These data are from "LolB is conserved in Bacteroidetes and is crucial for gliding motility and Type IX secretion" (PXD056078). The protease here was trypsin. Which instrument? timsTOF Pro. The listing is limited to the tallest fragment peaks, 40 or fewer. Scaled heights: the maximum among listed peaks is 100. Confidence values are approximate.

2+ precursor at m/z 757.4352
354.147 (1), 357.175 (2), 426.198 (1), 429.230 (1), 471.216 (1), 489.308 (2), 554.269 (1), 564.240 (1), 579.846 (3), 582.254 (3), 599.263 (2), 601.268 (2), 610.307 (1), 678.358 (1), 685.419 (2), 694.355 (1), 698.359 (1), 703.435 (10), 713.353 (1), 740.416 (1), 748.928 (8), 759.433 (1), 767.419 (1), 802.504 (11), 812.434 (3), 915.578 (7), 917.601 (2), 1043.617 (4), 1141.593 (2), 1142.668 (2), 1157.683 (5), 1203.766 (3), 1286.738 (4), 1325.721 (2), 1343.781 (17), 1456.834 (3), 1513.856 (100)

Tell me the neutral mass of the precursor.
1512.856 Da, the result of (m/z minus 1.00728) times 2.

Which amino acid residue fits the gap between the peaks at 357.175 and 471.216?
Delta = 114.041; match: asparagine (N) (residue mass 114.043).

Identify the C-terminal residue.
Lysine (K)

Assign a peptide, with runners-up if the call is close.
  GLGENQLVTLDKVK [firm]

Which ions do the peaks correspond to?
1513.86 [parent]; 802.50 [y7]; 703.44 [y6]; 748.93 [parent-NH3++]; 915.58 [y8]; 1157.68 [y10]; 1286.74 [y11]; 582.25 [b6-NH3]; 1456.83 [y13]; 489.31 [y4]; 1325.72 [y12-H2O]; 685.42 [y6-H2O]; 357.18 [b4]; 471.22 [b5]; 429.23 [internal VTLD]; 694.36 [b7-H2O]

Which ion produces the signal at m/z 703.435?
m/z 703.435: y6, the last 6 residues (TLDKVK), charge 1+.

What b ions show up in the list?
b4 and b5.

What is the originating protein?
NADP-dependent alcohol dehydrogenase (SAMN05444388_10952, A0A1M5RZC6), residues 365 to 378; number of other genes with the same peptide: 1.

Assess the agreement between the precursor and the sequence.
A theoretical m/z of 757.4329 puts the error at +3.1 ppm.